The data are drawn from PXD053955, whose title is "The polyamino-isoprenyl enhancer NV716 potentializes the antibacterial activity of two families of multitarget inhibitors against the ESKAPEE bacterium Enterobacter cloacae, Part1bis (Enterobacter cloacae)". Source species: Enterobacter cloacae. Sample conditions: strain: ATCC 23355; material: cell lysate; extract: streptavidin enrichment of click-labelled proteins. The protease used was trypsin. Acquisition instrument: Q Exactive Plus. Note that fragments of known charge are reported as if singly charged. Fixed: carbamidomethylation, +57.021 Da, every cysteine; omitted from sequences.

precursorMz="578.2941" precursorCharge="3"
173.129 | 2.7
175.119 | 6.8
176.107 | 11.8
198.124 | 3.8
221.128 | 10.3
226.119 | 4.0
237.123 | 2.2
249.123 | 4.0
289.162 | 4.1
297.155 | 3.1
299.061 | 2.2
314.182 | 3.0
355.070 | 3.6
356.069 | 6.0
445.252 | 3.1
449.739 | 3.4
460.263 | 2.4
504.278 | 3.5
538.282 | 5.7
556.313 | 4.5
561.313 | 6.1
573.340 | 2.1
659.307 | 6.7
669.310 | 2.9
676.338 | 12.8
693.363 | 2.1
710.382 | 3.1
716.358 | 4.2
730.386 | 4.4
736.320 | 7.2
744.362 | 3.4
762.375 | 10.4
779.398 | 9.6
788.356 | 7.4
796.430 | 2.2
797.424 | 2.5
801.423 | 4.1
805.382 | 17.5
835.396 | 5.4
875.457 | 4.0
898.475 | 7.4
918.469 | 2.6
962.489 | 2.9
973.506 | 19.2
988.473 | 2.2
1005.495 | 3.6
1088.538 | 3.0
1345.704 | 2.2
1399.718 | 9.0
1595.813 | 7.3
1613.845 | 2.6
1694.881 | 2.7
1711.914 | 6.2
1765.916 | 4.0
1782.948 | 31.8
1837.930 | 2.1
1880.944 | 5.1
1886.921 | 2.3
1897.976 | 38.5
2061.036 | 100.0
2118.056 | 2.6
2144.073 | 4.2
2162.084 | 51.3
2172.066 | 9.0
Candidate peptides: {"HLGPDTDVPAGDIGVGGR": "90%"}
Modifications: none
Matched intensity: 10%
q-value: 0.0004
Observed mass: 1731.860 Da
Residues whose order the peaks leave open: L2-D7, G11-I13, G14-V15
Assignments: 175.119 = y1, 289.162 = y3, 445.252 = y5, 449.739 = y10^2+, 730.386 = y8, 736.320 = b7, 801.423 = y9, 835.396 = b8, 898.475 = y10, 1595.813 = y17